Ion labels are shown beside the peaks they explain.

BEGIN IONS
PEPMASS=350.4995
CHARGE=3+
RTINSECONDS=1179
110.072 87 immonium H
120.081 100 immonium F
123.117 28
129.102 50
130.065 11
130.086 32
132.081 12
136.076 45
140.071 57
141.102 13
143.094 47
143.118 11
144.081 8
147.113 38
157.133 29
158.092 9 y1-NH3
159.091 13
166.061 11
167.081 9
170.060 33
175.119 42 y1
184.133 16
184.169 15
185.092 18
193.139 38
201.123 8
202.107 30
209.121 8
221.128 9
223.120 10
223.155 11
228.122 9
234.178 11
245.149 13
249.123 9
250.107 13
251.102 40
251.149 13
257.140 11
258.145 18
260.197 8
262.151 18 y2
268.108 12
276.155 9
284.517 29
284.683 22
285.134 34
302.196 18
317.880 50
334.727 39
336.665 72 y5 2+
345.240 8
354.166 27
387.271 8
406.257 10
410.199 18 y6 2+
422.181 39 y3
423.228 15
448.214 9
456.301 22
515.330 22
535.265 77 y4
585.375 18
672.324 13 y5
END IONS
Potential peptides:
#1 ETFHLC[+57.0215]SR: firm
PTMs: carbamidomethylation on C6
Chemical formula: C44H68N14O14S
Calculated monoisotopic mass: 1048.4760 Da
Matched intensity: 30%
Bond coverage: 6 of 7
Protein match: Transcription elongation factor A N-terminal and central domain-containing protein 2 (TCEANC2, Q96MN5)
Protein positions: 158-165
Precursor neutral mass: 1048.477 Da
Order taken from the database: E1-T2

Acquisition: Taxon: Homo sapiens. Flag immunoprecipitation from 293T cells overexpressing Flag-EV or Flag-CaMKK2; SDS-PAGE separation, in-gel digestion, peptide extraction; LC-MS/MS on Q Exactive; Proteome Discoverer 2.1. Recorded for this sample: strain: HEK293T; material: cells; genotype: Flag empty vector; treatment: pull-down control (Flag empty vector); extract: anti-Flag immunoprecipitate. Digested with trypsin. Data were collected with HCD fragmentation on Q Exactive.